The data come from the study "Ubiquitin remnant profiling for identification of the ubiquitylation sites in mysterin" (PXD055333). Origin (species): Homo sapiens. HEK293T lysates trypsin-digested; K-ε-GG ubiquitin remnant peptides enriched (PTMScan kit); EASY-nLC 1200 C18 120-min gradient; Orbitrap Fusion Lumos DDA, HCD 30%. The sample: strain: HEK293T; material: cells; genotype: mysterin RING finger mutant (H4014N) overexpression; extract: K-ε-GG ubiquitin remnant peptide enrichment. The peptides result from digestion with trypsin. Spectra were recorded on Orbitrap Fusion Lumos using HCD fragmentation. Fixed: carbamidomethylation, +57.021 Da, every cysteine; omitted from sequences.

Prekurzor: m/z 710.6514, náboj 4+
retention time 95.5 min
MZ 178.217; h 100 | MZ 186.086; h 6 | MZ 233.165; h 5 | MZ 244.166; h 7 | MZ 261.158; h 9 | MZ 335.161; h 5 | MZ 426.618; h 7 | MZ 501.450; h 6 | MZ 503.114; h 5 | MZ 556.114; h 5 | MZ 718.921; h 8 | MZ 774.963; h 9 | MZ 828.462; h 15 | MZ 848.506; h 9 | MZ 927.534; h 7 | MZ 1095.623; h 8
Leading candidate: QGSLSQSTLK[GG]FLLLNPAVHFAQVVK
Confidence: highly likely
Mods: a diglycine remnant of ubiquitin on K10; Monoisotopic mass: 2838.5756 Da; Explained intensity: 21%; Bond coverage: 5 of 24; Residues the ladder does not order: Q1-G2, S3-F11, L12-N15, P16-A17, H19-K25
Peak labels: 186.086 is b2; 774.963 is y14^2; 828.462 is y7; 927.534 is y8; 1095.623 is y10